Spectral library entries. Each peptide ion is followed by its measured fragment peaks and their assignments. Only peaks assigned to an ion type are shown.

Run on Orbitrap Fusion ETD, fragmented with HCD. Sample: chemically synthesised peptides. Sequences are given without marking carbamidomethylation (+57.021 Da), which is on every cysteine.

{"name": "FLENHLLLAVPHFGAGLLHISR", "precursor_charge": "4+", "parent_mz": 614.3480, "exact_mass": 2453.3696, "peaks": [[110.071, 24, "H immonium"], [120.081, 57, "F immonium"], [173.128, 8, "int IS-28"], [175.118, 7, "y1"], [183.116, 4, "int IS-18"], [185.128, 4, "int LA"], [197.129, 4, "int VP"], [199.181, 7, "int LL-28"], [201.123, 7, "int IS"], [227.176, 6, "int LL"], [233.164, 29, "a2"], [235.118, 23, "int PH"], [244.093, 5, "int EN"], [251.149, 5, "int HL"], [256.651, 20, "y4^2"], [261.159, 8, "b2"], [375.234, 24, "y3"], [403.228, 17, "y11^3"], [435.578, 67, "y12^3"], [490.782, 7, "b8^2"], [512.299, 31, "y4"], [517.298, 6, "b9-18^2"], [535.809, 34, "y10^2"], [604.338, 32, "y11^2"], [651.048, 6, "y18^3"], [652.865, 100, "y12^2"], [769.774, 7, "y21^3"], [794.455, 9, "y15^2"], [795.483, 7, "y7"], [851.002, 8, "y16^2"], [851.491, 7, "y16^2 iso1"], [867.477, 18, "b7"], [915.505, 9, "b17^2"], [923.532, 29, "y9"], [972.051, 9, "b18^2"], [1051.591, 26, "b9"], [1070.610, 18, "y10"], [1150.662, 24, "b10"]]}
Confidence: 0.99

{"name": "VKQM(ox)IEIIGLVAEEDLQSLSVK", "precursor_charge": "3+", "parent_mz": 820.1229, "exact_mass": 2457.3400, "peaks": [[102.055, 4, "E immonium"], [129.102, 22, "y1-18"], [130.086, 8, "y1-17"], [143.117, 6, "int IG-28"], [147.112, 33, "y1"], [171.113, 21, "int IG"], [173.092, 5, "int AE-28"], [173.130, 5, "int SL-28"], [201.087, 22, "int AE"], [201.122, 8, "int SL"], [211.143, 19, "b2-17"], [215.139, 9, "y4-17^2"], [243.136, 7, "int IE"], [246.181, 11, "y2"], [270.181, 6, "int GLV"], [284.197, 11, "int IIG"], [333.212, 59, "y3"], [341.219, 5, "int GLVA"], [356.216, 6, "int IEI"], [429.741, 6, "b7^2"], [446.298, 12, "y4"], [514.796, 50, "b9^2"], [533.333, 44, "y5"], [571.335, 23, "b10^2"], [616.348, 9, "b5"], [644.357, 11, "y6-17"], [661.389, 37, "y6"], [744.402, 6, "y14^2"], [745.391, 23, "b6"], [774.469, 29, "y7"], [858.477, 30, "b7"], [889.498, 46, "y8"], [971.560, 23, "b8"], [1018.542, 67, "y9"], [1028.581, 88, "b9"], [1141.672, 76, "b10"], [1147.589, 61, "y10"], [1218.620, 100, "y11"], [1240.733, 7, "b11"], [1317.678, 26, "y12"], [1318.700, 10, "y12 iso1"]]}
Confidence: 0.99

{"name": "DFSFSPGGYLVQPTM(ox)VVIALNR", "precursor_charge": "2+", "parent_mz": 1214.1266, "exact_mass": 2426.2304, "peaks": [[120.081, 5, "F immonium"], [175.119, 5, "y1"], [212.102, 3, "int PGG"], [235.107, 18, "a2"], [263.103, 10, "b2"], [272.133, 4, "y2-17"], [289.161, 12, "y2"], [322.141, 4, "a3"], [332.123, 21, "b3-18"], [350.134, 15, "b3"], [375.165, 21, "int PGGY"], [402.245, 14, "y3"], [473.281, 40, "y4"], [479.191, 10, "b4-18"], [488.251, 34, "int PGGYL"], [566.232, 5, "b5-18"], [584.237, 9, "b5"], [586.365, 23, "y5"], [685.437, 17, "y6"], [784.502, 6, "y7"], [890.511, 5, "y17-64^2"], [913.994, 3, "y17-17^2"], [914.500, 4, "y8-17"], [922.513, 23, "y17^2"], [923.007, 42, "y17^2 iso1"], [940.396, 5, "b9-18"], [958.399, 4, "b9"], [966.020, 5, "y18^2"], [1065.644, 67, "y10-64"], [1071.479, 4, "b10"], [1129.636, 100, "y10"], [1152.526, 4, "b11-18"], [1170.542, 5, "b11"], [1193.696, 41, "y11-64"], [1240.683, 11, "y11-17"], [1257.699, 49, "y11"], [1292.771, 17, "y12-64"], [1356.768, 27, "y12"], [1405.843, 12, "y13-64"], [1469.864, 16, "y13"], [1779.999, 4, "y17-64"], [1844.019, 6, "y17"], [1845.002, 11, "y17 iso1"]]}
Confidence: 0.99

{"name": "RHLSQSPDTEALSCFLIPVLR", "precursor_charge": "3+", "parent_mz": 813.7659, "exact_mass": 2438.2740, "peaks": [[102.055, 3, "E immonium"], [110.071, 5, "H immonium"], [120.081, 26, "F immonium"], [157.097, 34, "int SP-28"], [175.119, 5, "y1"], [185.092, 22, "int SP"], [201.124, 5, "int LS"], [407.254, 7, "b3"], [484.324, 100, "y4"], [567.273, 23, "b10-18^2"], [576.272, 49, "b10^2"], [597.410, 43, "y5"], [598.407, 7, "y5 iso1"], [602.793, 11, "b11-18^2"], [603.289, 18, "b11-17^2"], [611.791, 66, "b11^2"], [612.298, 69, "b11^2 iso1"], [622.347, 8, "b5"], [668.337, 20, "b12^2"], [668.837, 22, "b12^2 iso1"], [702.851, 11, "b13-18^2"], [709.379, 32, "b6"], [710.374, 8, "b6 iso1"], [710.492, 37, "y6"], [711.861, 8, "b13^2"], [712.354, 11, "b13^2 iso1"], [782.870, 10, "b14-18^2"], [857.557, 44, "y7"], [858.551, 44, "y7 iso1"], [865.401, 22, "b15^2"], [865.916, 9, "b15^2 iso1"], [921.455, 10, "b8"], [1017.598, 38, "y8"], [1104.624, 60, "y9"], [1151.551, 7, "b10"], [1217.711, 10, "y10"], [1218.715, 10, "y10 iso1"], [1222.576, 8, "b11"], [1335.661, 7, "b12"]]}
Confidence: 0.99

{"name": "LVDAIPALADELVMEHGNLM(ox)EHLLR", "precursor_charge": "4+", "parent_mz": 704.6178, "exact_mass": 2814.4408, "peaks": [[110.071, 2, "H immonium"], [141.102, 18, "int PA-28"], [157.133, 4, "int AI-28"], [159.076, 4, "int DA-28"], [169.097, 35, "int PA"], [175.118, 6, "y1"], [183.148, 1, "int IP-28"], [185.128, 4, "int AI"], [185.164, 43, "a2"], [187.071, 8, "int DA"], [211.144, 1, "int IP"], [213.160, 16, "b2"], [215.102, 1, "int VD"], [282.180, 19, "int AIP"], [286.138, 9, "int VDA"], [288.202, 2, "y2"], [300.155, 19, "int DAI"], [300.189, 2, "a3"], [328.186, 24, "b3"], [353.218, 7, "int AIPA"], [371.228, 14, "a4"], [399.223, 40, "b4"], [429.194, 2, "int LADE"], [468.241, 7, "int PALAD"], [484.310, 8, "a5"], [512.307, 9, "b5"], [538.345, 6, "y4"], [549.790, 1, "y9^2"], [597.289, 4, "int PALADE"], [618.320, 4, "y10^2"], [618.818, 4, "y10^2 iso1"], [619.310, 2, "y10^2 iso2"], [682.841, 2, "y11^2"], [716.366, 2, "y12-64^2"], [748.361, 8, "y12^2"], [748.863, 9, "y12^2 iso1"], [765.902, 2, "y13-64^2"], [768.720, 46, "y20^3"], [769.054, 100, "y20^3 iso1"], [797.896, 10, "y13^2"], [798.384, 7, "y13^2 iso1"], [814.421, 2, "y6"], [854.440, 8, "y14^2"], [886.959, 2, "y15-64^2"], [918.961, 7, "y15^2"], [919.461, 9, "y15^2 iso1"], [927.500, 2, "y7"], [944.473, 6, "y16-64^2"], [944.966, 8, "b18^2"], [976.465, 15, "y16^2"], [979.992, 9, "y17-64^2"], [1011.990, 29, "y17^2"], [1034.575, 2, "y9-64"], [1036.531, 8, "y18-64^2"], [1041.546, 2, "y8"], [1060.028, 2, "y18-17^2"], [1068.529, 26, "y18^2"], [1069.031, 37, "y18^2 iso1"], [1072.050, 5, "y19-64^2"], [1072.550, 8, "y19-64^2 iso1"], [1095.528, 2, "y19-17^2"], [1098.571, 8, "y9"], [1104.061, 12, "y19^2"], [1104.549, 20, "y19^2 iso1"], [1120.574, 7, "y20-64^2"], [1121.092, 10, "y20-64^2 iso1"], [1121.576, 8, "y20-64^2 iso2"], [1152.587, 20, "y20^2"], [1153.076, 33, "y20^2 iso1"], [1171.634, 1, "y10-64"], [1235.632, 5, "y10"], [1495.721, 4, "y12"]]}
Confidence: 0.99

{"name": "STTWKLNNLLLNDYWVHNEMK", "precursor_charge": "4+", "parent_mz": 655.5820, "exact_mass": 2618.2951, "peaks": [[110.071, 25, "H immonium"], [129.102, 44, "y1-18"], [130.086, 12, "y1-17"], [136.076, 62, "Y immonium"], [147.113, 49, "y1"], [159.091, 41, "W immonium"], [161.092, 39, "a2"], [189.086, 39, "b2"], [199.180, 37, "int LL-28"], [200.139, 24, "int LN-28"], [227.175, 14, "int LL"], [228.134, 30, "int LN"], [260.140, 10, "y2-18"], [272.124, 11, "b3-18"], [278.154, 14, "y2"], [288.136, 10, "int TW"], [341.219, 13, "int NLL"], [343.161, 28, "int LND"], [464.728, 11, "b8-17^2"], [473.239, 9, "b8^2"], [521.239, 26, "y4"], [658.295, 60, "y5"], [668.289, 73, "y10^2"], [715.366, 14, "y17^3"], [724.835, 100, "y11^2"], [757.368, 58, "y6"], [777.401, 10, "y18^3"], [781.375, 86, "y12^2"], [811.069, 12, "y19^3"], [811.416, 27, "y19^3 iso1"], [831.434, 11, "b7"], [923.450, 12, "b15-17^2"], [943.424, 41, "y7"], [945.479, 48, "b8"], [1058.558, 25, "b9"], [1072.551, 28, "y17^2"], [1106.511, 10, "y8"], [1221.532, 11, "y9"], [1335.588, 9, "y10"], [1448.684, 9, "y11"]]}
Confidence: 0.99